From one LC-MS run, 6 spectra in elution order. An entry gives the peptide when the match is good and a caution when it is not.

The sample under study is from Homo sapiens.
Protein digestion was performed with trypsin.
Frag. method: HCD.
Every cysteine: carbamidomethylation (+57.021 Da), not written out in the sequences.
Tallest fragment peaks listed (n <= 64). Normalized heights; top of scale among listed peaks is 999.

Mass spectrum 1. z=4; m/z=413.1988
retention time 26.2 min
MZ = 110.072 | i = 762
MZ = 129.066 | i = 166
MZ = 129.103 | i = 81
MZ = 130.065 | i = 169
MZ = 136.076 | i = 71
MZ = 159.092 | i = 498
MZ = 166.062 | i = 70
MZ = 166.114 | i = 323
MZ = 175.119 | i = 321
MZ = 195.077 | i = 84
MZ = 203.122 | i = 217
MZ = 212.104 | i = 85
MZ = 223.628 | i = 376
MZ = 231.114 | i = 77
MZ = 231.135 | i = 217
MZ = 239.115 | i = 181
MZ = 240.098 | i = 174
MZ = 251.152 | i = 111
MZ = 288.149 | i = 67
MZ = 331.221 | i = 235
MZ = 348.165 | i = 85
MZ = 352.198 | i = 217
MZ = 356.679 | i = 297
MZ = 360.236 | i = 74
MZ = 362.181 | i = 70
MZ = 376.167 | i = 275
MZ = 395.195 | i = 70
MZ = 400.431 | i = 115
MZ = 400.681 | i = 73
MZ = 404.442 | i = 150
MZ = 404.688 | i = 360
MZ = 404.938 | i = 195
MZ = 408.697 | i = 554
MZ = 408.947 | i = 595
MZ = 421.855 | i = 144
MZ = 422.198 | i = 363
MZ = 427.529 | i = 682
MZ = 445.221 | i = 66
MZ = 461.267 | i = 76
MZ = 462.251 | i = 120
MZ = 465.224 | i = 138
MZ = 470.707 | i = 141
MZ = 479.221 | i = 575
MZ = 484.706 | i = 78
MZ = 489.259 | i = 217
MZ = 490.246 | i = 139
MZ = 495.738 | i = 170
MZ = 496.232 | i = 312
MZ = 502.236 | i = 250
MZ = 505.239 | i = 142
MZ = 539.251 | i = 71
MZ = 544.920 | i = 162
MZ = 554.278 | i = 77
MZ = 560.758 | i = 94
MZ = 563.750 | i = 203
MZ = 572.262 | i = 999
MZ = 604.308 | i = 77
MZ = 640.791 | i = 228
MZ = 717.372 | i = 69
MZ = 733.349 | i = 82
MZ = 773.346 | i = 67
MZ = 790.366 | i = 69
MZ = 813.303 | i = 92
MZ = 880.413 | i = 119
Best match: QQLHWNMHEDRR (very strong, 99%)
Mass error: +1.2 ppm | Matched intensity: 64% | Protein's organism: Homo sapiens
What each peak is:
mz,ion
572.262,y8++
110.072,H immonium
427.529,y9+++
408.947,parent-NH3++++
479.221,y7++
408.697,parent-H2O++++
159.092,W immonium
223.628,y3++
422.198,y6++
166.114,y2++
175.119,y1
356.679,y5++
331.221,y2
640.791,y9++
352.198,b3-H2O
489.259,b4-H2O
563.750,y8-NH3++
239.115,b2-H2O
240.098,b2-NH3
470.707,y7-NH3++
490.246,b4-NH3
465.224,y10+++
251.152,int LH
348.165,y5-NH3++
395.195,b6-H2O++
790.366,b6-NH3
288.149,y4++

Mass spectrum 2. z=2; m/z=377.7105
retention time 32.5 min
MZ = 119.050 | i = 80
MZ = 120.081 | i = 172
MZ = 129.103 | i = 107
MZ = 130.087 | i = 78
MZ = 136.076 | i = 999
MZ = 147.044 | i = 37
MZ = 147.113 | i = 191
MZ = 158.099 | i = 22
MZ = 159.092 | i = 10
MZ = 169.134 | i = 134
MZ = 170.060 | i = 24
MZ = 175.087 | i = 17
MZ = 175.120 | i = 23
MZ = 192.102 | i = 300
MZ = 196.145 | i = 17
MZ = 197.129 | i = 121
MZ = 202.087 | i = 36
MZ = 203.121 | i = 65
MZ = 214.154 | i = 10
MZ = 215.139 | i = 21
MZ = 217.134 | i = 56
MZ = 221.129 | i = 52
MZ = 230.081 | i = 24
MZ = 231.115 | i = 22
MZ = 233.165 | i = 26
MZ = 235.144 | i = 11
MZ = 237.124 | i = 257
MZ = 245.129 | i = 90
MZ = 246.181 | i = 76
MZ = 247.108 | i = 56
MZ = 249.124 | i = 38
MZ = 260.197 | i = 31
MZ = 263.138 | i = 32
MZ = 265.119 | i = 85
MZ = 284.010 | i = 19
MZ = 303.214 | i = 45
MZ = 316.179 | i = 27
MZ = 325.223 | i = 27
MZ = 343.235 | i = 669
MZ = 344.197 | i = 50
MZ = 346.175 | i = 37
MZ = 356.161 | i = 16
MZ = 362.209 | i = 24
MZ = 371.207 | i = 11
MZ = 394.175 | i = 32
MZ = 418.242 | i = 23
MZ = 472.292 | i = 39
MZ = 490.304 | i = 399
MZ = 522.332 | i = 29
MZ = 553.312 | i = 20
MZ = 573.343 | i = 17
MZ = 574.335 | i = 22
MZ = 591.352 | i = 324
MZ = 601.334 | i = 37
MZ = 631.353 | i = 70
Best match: YTFPVK (very strong, 99%)
Mass error: +0.4 ppm | Matched intensity: 78% | Protein's organism: Homo sapiens
What each peak is:
mz,ion
136.076,Y immonium
343.235,y3
490.304,y4
591.352,y5
237.124,a2
147.113,y1
120.081,F immonium
169.134,int PV-CO
197.129,int PV
129.103,y1-H2O
245.129,int FP
265.119,b2
130.087,y1-NH3
246.181,y2
247.108,b2-H2O
217.134,int FP-CO
221.129,int TF-CO
344.197,int FPV
472.292,y4-H2O
249.124,int TF
346.175,int TFP
394.175,b3-H2O
325.223,y3-H2O
231.115,int TF-H2O
573.343,y5-H2O

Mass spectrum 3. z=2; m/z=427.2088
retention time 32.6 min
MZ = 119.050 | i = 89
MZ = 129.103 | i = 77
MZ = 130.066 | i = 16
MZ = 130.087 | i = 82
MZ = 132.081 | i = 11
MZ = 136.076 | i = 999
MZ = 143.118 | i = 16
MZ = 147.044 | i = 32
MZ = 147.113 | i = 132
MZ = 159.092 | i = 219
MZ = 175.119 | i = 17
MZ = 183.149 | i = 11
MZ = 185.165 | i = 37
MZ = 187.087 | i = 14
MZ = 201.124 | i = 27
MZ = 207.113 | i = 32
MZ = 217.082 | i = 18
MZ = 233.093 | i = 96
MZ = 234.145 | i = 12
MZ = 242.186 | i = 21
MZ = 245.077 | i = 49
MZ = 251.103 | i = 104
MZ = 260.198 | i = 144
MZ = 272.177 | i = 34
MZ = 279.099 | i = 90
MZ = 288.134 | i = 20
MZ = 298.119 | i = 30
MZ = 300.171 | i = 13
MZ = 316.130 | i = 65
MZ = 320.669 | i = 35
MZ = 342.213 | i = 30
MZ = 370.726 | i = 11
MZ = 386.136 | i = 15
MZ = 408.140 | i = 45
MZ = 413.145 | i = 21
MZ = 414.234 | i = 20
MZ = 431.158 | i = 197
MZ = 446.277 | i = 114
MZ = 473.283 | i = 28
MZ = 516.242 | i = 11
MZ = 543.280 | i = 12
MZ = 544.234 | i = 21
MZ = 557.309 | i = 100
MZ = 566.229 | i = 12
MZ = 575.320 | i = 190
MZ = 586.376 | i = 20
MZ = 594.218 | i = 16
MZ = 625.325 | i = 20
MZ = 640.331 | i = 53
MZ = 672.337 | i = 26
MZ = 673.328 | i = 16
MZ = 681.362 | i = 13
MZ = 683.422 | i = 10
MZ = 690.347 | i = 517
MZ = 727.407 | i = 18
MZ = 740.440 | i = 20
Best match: YDEWIK (very strong, 98%)
Mass error: +1.5 ppm | Matched intensity: 81% | Protein's organism: Homo sapiens
What each peak is:
mz,ion
136.076,Y immonium
690.347,y5
159.092,W immonium
431.158,int DEW
575.320,y4
260.198,y2
147.113,y1
446.277,y3
251.103,a2
557.309,y4-H2O
279.099,b2
130.087,y1-NH3
129.103,y1-H2O
316.130,int EW
245.077,int DE
408.140,b3
272.177,int WI-CO
298.119,int EW-H2O
672.337,y5-H2O
242.186,y2-H2O
413.145,int DEW-H2O
288.134,int EW-CO
217.082,int DE-CO
594.218,b4
300.171,int WI
566.229,a4

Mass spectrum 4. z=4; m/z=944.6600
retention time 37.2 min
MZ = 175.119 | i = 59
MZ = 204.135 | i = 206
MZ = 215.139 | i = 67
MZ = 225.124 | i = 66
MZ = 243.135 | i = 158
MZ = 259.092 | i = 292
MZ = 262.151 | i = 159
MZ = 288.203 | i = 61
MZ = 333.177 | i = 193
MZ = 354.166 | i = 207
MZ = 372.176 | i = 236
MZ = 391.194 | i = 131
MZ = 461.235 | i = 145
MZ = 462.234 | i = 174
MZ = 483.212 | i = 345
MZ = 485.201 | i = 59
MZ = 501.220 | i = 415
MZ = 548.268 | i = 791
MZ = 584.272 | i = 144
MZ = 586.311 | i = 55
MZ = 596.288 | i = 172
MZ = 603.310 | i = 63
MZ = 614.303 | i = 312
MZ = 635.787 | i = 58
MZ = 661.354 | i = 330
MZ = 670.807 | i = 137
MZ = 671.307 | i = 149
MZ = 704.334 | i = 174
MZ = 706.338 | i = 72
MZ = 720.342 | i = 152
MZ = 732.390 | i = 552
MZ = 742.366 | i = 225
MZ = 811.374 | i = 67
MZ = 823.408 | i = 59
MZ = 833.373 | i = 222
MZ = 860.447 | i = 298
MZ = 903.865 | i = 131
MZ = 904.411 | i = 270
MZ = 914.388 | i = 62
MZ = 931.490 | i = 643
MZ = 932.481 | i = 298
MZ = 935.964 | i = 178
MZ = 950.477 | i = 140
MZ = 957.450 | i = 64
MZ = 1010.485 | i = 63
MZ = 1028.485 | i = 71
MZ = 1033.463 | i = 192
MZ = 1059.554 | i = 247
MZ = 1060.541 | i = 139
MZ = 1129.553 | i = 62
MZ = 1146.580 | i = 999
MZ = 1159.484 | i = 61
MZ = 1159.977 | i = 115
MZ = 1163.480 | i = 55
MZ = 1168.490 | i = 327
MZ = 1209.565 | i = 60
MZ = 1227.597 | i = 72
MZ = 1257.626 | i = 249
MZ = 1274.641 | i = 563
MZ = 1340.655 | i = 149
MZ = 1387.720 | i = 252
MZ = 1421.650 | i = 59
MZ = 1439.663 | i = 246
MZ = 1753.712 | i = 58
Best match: AKQEPEVNGGSGDAVPSGNEVSEN[Deamidated]MEEEAENQAESR (weak, 40%) / AKQEPEVNGGSGDAVPSGN[Deamidated]EVSENMEEEAENQAESR (very weak, 30%) / AKQEPEVNGGSGDAVPSGNEVSENMEEEAENQAESR selected as M+1 (very weak, 15%)
Protein's organism: Homo sapiens
What each peak is (first sequence):
mz,ion
904.411,y8
1439.663,b15
833.373,y7
1033.463,y9
462.234,y4
704.334,y6
262.151,y2
720.342,b15++
671.307,b14++ M+1
670.807,b14++
391.194,y3
1159.977,y21-H2O++
1010.485,b10
175.119,y1

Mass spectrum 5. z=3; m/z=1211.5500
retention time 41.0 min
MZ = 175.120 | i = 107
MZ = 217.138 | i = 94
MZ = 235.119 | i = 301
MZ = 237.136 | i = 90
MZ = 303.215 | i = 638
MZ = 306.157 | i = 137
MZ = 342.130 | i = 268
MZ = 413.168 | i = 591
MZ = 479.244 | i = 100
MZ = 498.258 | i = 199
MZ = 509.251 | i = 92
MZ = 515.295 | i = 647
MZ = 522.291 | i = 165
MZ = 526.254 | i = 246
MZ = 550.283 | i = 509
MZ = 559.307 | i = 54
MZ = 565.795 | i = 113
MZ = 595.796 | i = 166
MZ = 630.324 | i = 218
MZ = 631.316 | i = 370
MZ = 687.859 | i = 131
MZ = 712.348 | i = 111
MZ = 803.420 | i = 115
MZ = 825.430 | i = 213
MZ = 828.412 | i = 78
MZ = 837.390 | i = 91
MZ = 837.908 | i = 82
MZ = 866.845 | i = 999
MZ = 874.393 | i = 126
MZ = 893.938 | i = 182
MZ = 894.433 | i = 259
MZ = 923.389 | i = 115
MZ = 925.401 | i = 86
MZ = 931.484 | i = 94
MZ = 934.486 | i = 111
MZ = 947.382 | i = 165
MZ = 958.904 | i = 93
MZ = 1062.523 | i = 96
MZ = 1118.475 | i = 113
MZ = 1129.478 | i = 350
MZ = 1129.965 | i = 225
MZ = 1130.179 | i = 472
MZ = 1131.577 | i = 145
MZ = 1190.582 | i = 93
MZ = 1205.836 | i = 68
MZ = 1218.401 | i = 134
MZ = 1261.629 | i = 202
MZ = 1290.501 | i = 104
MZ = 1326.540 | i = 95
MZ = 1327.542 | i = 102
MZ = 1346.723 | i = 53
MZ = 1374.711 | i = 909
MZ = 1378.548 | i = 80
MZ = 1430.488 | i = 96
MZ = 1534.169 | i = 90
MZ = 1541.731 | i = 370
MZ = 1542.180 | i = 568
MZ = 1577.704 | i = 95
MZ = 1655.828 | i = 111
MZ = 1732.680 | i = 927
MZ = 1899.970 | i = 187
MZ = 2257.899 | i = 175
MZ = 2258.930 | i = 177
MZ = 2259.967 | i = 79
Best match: MLPHAPGVQMQAIPEDAIPEESGDEDEDDPDKR selected as M+1 (strong, 90%)
Matched intensity: 69% | Protein's organism: Homo sapiens
What each peak is:
mz,ion
866.845,y15++
1732.680,y15
1374.711,b13
515.295,y4
303.215,y2
413.168,int PEDA
550.283,b5
631.316,b12++
1129.478,y20++
235.119,int PH
342.130,int PED
894.433,b17++ M+1
526.254,int PEDAI
630.324,y5
1261.629,b12
1899.970,b18
893.938,b17++
2257.899,y20
595.796,b11++
522.291,a5
306.157,int PHA
687.859,b13++
874.393,y7
803.420,b8
923.389,y16++
1118.475,y9
175.120,y1
1290.501,y11
479.244,b4
1062.523,b10
217.138,a2
931.484,b9
1190.582,b11
958.904,y17++

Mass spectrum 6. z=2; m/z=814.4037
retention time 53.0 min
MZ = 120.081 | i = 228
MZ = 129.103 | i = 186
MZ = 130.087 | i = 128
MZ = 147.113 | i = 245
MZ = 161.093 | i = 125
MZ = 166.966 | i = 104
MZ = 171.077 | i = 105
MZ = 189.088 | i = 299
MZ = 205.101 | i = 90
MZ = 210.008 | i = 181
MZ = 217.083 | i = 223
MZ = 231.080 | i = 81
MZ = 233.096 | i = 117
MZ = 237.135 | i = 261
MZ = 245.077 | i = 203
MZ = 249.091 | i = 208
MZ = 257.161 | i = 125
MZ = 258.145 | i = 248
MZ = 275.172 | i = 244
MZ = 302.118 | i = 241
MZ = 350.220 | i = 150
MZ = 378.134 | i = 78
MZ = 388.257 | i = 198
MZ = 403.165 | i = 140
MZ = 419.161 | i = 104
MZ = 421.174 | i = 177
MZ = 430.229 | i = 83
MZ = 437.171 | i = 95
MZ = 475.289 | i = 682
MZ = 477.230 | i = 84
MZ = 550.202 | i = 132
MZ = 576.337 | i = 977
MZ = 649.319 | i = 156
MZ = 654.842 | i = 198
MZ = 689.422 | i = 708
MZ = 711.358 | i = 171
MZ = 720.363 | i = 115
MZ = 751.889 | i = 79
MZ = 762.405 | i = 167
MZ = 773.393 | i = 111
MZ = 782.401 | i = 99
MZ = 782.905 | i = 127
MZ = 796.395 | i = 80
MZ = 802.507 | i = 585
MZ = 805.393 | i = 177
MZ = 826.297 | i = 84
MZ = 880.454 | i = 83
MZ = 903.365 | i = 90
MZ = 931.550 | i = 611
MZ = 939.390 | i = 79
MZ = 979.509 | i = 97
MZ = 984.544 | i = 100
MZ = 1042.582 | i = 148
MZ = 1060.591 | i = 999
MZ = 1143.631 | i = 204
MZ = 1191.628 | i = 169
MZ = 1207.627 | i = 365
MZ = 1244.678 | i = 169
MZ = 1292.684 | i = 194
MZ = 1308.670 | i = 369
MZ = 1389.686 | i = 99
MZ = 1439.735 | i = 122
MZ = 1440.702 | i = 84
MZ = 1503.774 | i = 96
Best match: STMTM[Oxidation]EELLTSLQK (very strong, 99%)
Mass error: +5.1 ppm | Matched intensity: 75% | Protein's organism: Homo sapiens
What each peak is:
mz,ion
1060.591,y9
576.337,y5
689.422,y6
475.289,y4
931.550,y8
802.507,y7
1308.670,y11
1207.627,y10
189.088,b2
258.145,y2-NH3
147.113,y1
275.172,y2
302.118,b3-H2O
249.091,int TM[Oxidation]
1143.631,y10-CH4SO
654.842,y11++
388.257,y3
129.103,y1-H2O
421.174,b4
805.393,parent-H2O++
711.358,y12-H2O++
1244.678,y11-CH4SO
1042.582,y9-H2O
403.165,b4-H2O
550.202,b5-H2O
130.087,y1-NH3
782.905,parent-CH4SO++ M+1
257.161,y2-H2O
161.093,a2
233.096,int TM
720.363,y12++
171.077,b2-H2O
782.401,parent-CH4SO++
205.101,int TM-CO
826.297,b7
430.229,int TSLQ
231.080,int TM[Oxidation]-H2O
939.390,b8
378.134,int TM[Oxidation]E